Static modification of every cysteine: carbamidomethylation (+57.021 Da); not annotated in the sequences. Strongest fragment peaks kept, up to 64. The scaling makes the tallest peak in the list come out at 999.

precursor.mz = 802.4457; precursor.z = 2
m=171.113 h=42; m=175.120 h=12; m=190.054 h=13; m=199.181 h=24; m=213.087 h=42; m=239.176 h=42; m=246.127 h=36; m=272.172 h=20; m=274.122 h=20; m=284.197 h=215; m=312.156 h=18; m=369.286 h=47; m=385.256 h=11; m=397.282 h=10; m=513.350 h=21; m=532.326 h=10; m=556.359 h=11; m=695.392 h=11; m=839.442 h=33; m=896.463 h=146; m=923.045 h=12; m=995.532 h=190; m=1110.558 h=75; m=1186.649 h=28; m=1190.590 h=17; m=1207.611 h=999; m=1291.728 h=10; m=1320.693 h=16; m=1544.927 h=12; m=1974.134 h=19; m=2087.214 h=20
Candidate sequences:
1. IGLIPDVGGSYFLPR (99%)
Mods: none; Formula: C76H118N18O20; Theoretical neutral mass: 1602.8770 Da; Error: -0.1 ppm; Share of listed intensity explained: 88%; Bonds covered: 12 of 14; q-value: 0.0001; Taxon: Trichoplusia ni; Measured neutral mass: 1602.877 Da
Labelled peaks: [(171.11, "b2"), (175.12, "y1"), (213.09, "int. PD"), (272.17, "y2"), (284.20, "b3"), (312.16, "int. PDV"), (369.29, "a4"), (385.26, "y3"), (397.28, "b4"), (532.33, "y4"), (695.39, "y5"), (839.44, "y7"), (896.46, "y8"), (995.53, "y9"), (1110.56, "y10"), (1190.59, "y11-NH3"), (1207.61, "y11"), (1320.69, "y12")]

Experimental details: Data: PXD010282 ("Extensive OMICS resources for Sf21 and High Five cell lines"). The study covers Spodoptera frugiperda and Trichoplusia ni. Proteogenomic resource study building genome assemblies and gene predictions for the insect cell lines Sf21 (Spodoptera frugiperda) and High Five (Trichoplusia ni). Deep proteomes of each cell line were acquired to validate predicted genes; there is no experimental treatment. The sample: strain: High Five; material: cells; extract: tryptic peptides, high pH reversed-phase prefractionated; method: MaxQuant Andromeda peak list, HCD FTMS. Peptides were produced with trypsin as the protease. The software merged each recognised isotope cluster into one peak at charge 1.